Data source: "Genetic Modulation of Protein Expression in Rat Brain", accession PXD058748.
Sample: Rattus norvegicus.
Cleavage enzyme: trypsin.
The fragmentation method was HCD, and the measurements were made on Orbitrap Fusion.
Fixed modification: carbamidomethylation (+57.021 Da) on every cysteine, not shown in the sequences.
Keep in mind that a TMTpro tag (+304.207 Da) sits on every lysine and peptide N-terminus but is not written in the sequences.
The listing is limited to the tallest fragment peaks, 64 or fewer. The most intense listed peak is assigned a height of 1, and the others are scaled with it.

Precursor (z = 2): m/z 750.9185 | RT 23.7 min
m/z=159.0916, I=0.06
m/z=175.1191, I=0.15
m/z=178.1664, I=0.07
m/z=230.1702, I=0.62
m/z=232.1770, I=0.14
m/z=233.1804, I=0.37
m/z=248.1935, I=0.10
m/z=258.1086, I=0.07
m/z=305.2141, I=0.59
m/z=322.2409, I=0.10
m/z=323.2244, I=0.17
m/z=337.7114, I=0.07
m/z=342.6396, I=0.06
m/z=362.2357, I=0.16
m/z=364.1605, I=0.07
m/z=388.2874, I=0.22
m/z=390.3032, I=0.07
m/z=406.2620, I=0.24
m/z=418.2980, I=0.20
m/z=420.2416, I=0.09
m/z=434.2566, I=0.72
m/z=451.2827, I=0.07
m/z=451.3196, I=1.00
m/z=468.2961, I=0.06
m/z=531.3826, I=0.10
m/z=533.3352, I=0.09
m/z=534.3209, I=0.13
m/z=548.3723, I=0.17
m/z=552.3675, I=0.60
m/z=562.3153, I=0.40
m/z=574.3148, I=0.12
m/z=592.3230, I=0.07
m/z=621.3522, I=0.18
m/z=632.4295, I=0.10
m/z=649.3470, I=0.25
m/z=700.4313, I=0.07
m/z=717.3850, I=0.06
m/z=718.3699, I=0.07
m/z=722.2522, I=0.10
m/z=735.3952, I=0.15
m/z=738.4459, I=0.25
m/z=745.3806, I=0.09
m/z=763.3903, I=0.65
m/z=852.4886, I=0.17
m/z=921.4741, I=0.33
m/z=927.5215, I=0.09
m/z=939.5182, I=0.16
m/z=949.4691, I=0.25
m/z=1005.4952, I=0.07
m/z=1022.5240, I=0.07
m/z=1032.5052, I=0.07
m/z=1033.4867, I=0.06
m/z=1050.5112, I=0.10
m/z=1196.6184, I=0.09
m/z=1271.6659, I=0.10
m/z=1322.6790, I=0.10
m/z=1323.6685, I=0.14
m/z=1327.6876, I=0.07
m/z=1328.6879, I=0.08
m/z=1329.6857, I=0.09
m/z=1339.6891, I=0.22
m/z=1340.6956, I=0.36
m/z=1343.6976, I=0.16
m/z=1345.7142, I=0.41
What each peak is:
mz,ion
451.3196,y1+ +K
552.3675,y2+ +T
738.4459,y3+ +W
852.4886,y4+ +N
939.5182,y5+ +S
434.2566,b1+ +E
562.3153,b2+ +Q
649.3470,b3+ +S
763.3903,b4+ +N
949.4691,b5+ +W
1050.5112,b6+ +T
745.3806,b4-H2O+
1032.5052,b6-H2O+
1033.4867,b6-NH3+
406.2620,a1+
534.3209,a2+
621.3522,a3+
735.3952,a4+
921.4741,a5+
1022.5240,a6+
159.0916,immonium W
305.2141,intact tag
Best candidate: EQSNWTK, confident
Mods: only the fixed ones
Calculated monoisotopic mass: 1499.8229 Da
Matched intensity: 53%
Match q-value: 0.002
Neutral mass: 1499.822 Da